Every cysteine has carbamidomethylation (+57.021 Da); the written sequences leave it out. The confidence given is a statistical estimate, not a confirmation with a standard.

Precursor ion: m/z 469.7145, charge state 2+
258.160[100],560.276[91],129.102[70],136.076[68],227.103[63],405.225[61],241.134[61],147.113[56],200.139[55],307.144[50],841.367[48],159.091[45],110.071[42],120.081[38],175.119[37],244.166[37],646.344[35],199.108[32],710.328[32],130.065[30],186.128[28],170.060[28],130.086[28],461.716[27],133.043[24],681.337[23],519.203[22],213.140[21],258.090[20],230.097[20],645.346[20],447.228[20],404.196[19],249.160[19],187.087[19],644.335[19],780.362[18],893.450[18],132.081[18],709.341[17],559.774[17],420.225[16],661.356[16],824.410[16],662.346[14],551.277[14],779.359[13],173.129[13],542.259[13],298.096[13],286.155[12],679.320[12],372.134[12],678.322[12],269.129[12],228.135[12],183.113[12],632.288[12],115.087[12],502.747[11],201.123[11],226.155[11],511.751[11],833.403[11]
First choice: PCNFICK
Posterior probability: 0.75
Lower-ranked matches: PCNFLCK 0.25
These differ only by I and L, which have the same mass.
Peak assignments, assuming the first: imm. F = 120.08, y1-H2O = 129.10, y1-NH3 = 130.09, imm. C(cam) = 133.04, y1 = 147.11, a2 = 230.10, b2 = 258.09, y2 = 307.14, b3 = 372.13, y3 = 420.23, b4 = 519.20, b5 = 632.29, y5 = 681.34, y6 = 841.37

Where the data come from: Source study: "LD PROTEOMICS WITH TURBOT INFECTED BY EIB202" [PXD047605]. The sample under study is from Scophthalmus maximus. Experimental condition: material: liver lipid droplets; time: 48 hours post-injection; treatment: PBS injection (control). Cleaved with trypsin. Tandem mass spectra were obtained on Q Exactive HF by means of HCD fragmentation.